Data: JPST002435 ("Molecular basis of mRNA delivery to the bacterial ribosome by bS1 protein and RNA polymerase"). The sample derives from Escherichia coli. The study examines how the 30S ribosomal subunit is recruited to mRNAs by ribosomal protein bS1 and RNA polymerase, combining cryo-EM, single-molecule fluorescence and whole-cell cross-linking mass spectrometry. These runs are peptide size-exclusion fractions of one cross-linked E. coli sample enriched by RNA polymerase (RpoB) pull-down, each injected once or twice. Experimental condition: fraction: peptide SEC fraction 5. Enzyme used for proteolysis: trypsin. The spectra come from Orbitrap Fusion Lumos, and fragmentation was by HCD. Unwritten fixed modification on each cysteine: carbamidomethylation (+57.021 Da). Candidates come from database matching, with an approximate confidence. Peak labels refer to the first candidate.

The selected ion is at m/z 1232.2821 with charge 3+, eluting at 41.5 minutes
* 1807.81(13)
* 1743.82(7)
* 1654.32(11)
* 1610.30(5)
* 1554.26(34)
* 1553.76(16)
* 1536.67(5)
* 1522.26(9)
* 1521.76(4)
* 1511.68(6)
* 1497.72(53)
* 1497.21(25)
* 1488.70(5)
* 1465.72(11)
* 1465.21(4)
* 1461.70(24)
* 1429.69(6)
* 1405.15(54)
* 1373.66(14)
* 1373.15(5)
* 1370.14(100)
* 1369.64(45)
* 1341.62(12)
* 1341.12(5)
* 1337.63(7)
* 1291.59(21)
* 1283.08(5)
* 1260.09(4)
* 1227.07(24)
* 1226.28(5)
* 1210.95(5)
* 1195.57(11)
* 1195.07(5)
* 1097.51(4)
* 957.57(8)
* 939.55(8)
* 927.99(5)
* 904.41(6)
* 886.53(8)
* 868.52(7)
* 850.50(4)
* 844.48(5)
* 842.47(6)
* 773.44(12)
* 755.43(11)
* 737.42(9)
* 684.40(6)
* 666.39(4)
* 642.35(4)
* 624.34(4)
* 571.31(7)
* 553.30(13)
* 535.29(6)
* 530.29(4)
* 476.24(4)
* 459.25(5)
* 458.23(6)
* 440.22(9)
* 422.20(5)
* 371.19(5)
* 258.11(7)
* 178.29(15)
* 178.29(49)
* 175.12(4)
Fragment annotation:
  175.12 y1 +R
  459.25 y3 +HF
  530.29 y4 +A
  842.47 y7 +AQL
  1807.81 y15
  904.41 y15 2+
  1227.07 y20 2+
  1291.59 y21 2+ +E
  1341.12 y22 2+ +V
  1369.64 y23 2+ +G
  1405.15 y24 2+ +A
  1461.70 y25 2+ +I
  1497.21 y26 2+ +A
  1553.76 y27 2+ +L
  1610.30 y28 2+ +I
  476.24 b5
  773.44 b8 +ILA
  886.53 b9 +I
  957.57 b10 +A
  1743.82 y15-CH4SO
  1195.07 y20-CH4SO 2+
  1283.08 y21-NH3 2+
  1337.63 y23-CH4SO 2+
  1373.15 y24-CH4SO 2+
  1429.69 y25-CH4SO 2+
  1465.21 y26-CH4SO 2+
  1488.70 y26-NH3 2+
  1521.76 y27-CH4SO 2+
  258.11 b3-H2O
  371.19 b4-H2O
  458.23 b5-H2O
  571.31 b6-H2O
  684.40 b7-H2O
  755.43 b8-H2O
  868.52 b9-H2O
  939.55 b10-H2O
  1210.95 p-CH4SO 3+
  1226.28 p-H2O 3+
  1195.57 y20-CH4SO 2+ isotope
  1341.62 y22 2+ isotope
  1370.14 y23 2+ isotope
  1373.66 y24-CH4SO 2+ isotope
  1465.72 y26-CH4SO 2+ isotope
  1497.72 y26 2+ isotope
  1522.26 y27-CH4SO 2+ isotope
  1554.26 y27 2+ isotope
Peptide: TSSLSILAIAGVEPYQEKPGEEYM[Oxidation]NEAQLAHFR
Conf.: probable
Not ruled out: none
Elemental formula: C163H252N42O54S
Explained intensity: 80%
Precursor neutral mass: 3693.824 Da
Stretches of unproven order: T1-S5, P14-K18, P19-E26, A27-L29, H31-F32